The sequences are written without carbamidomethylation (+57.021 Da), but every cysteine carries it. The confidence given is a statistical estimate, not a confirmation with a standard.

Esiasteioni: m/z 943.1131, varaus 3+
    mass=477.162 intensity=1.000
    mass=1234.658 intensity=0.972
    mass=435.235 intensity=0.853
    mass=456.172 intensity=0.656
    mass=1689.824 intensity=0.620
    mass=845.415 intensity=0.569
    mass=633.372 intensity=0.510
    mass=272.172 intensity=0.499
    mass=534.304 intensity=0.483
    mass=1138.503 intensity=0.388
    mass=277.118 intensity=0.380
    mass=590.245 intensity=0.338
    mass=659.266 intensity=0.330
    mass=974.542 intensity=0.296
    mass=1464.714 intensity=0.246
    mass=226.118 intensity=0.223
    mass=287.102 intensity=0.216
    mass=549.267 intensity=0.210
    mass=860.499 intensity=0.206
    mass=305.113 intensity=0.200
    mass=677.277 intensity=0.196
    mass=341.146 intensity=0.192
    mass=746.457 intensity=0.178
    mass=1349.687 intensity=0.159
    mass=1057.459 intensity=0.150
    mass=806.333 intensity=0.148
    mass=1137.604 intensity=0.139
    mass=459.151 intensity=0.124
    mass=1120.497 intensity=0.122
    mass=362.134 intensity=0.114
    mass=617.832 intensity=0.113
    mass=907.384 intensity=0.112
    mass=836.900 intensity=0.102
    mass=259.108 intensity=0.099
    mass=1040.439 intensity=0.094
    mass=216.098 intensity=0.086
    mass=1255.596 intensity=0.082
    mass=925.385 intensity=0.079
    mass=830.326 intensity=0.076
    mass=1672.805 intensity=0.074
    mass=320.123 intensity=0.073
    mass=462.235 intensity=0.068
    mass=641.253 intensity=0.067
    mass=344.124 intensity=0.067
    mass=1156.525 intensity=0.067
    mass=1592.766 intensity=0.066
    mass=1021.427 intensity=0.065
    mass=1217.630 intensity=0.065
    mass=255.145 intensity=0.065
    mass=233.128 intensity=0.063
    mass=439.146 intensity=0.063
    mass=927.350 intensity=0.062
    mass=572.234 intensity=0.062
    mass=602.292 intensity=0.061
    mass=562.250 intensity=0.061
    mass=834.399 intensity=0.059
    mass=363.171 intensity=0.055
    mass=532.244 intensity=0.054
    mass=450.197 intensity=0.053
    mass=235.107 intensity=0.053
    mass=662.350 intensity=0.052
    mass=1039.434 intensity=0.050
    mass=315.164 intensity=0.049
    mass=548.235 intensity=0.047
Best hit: (+42.01)-DFGDLSFTNVPQDDPYNNLVVYPR
Confidence in the match: 70%
Runners-up: none of these, 30%
Fragment annotation:
- 477.162: b(4)
- 1234.658: y(10)
- 435.235: y(3)
- 456.172: internal-PQDD
- 1689.824: y(14)
- 845.415: y(14)++
- 633.372: y(5)
- 272.172: y(2)
- 534.304: y(4)
- 1138.503: b(10)
- 277.118: a(2)
- 590.245: b(5)
- 659.266: b(6)-H2O
- 974.542: y(8)
- 1464.714: y(12)
- 226.118: internal-PQ
- 287.102: b(2)-H2O
- 860.499: y(7)
- 305.113: b(2)
- 677.277: b(6)
- 341.146: internal-PQD
- 746.457: y(6)
- 1349.687: y(11)
- 806.333: b(7)-H2O
- 1137.604: y(9)
- 459.151: b(4)-H2O
- 1120.497: b(10)-H2O
- 362.134: b(3)
- 617.832: y(10)++
- 907.384: b(8)-H2O
- 836.900: y(14)-NH3++
- 216.098: internal-TN
- 925.385: b(8)
- 1672.805: y(14)-NH3
- 320.123: internal-FGD
- 462.235: internal-FTNV
- 344.124: b(3)-H2O
- 1592.766: y(13)
- 1021.427: b(9)-H2O
- 1217.630: y(10)-NH3
- 255.145: y(2)-NH3
- 572.234: b(5)-H2O
- 602.292: internal-PYNNL
- 562.250: a(5)
- 450.197: internal-SFTN
- 235.107: internal-SF
- 1039.434: b(9)
- 315.164: internal-TNV

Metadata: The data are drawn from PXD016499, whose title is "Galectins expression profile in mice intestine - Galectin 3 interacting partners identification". The biological source of the sample is Mus musculus. The sample: strain: C57BL/6; material: jejunum enterocytes. Proteolytic enzyme: trypsin. The technique used to fragment the peptides was HCD.